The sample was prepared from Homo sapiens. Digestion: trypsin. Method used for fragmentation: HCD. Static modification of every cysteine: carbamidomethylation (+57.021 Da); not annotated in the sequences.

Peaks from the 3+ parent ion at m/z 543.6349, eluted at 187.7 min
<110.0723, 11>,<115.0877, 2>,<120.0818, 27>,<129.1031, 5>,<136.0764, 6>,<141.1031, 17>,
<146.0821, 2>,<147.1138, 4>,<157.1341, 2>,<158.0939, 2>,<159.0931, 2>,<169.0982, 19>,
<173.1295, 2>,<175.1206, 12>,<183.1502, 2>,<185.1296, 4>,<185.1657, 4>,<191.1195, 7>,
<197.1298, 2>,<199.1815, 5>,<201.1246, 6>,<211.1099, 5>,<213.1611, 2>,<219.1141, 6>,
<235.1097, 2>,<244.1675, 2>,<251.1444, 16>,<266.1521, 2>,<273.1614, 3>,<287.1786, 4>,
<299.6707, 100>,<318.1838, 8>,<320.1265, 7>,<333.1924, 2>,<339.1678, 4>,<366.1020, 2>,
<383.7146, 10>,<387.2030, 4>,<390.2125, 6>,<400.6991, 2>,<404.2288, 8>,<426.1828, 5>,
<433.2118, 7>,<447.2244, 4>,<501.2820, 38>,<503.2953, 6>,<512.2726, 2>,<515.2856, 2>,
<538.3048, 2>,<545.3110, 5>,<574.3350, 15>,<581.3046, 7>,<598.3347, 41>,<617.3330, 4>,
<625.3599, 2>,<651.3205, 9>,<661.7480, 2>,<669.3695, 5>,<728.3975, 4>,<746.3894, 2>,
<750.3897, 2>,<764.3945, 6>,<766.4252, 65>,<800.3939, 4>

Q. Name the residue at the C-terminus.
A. Arginine, R.

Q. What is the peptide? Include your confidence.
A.
- FALDFGLVPAPPAGTR (confidence 99%)

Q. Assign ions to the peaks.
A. 175.1206: y1+, 333.1924: y3+, 404.2288: y4+, 501.2820: y5+, 251.1444: y5++, 598.3347: y6+, 299.6707: y6++, 669.3695: y7+, 766.4252: y8+, 383.7146: y8++, 219.1141: b2+, 447.2244: b4+, 651.3205: b6+, 764.3945: b7+, 158.0939: y1-NH3+, 387.2030: y4-NH3+, 581.3046: y6-NH3+, 746.3894: b7-H2O+, 191.1195: a2+, 141.1031: int(PA-CO), 157.1341: int(AL-CO), 169.0982: int(PA), 185.1296: int(AL), 185.1657: int(LV-CO), 197.1298: int(VP), 213.1611: int(LV), 266.1521: int(PAP), 318.1838: int(FGL), 320.1265: int(DFG), 433.2118: int(LDFG), 120.0818: imm(F)

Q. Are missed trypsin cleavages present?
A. None.

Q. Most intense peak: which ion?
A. m/z 299.6707 = y6++; the last 6 residues (PPAGTR), charge 2+.

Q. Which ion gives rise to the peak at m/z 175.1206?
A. For m/z 175.1206, the assignment is y1+: the last residue (R), charge 1+.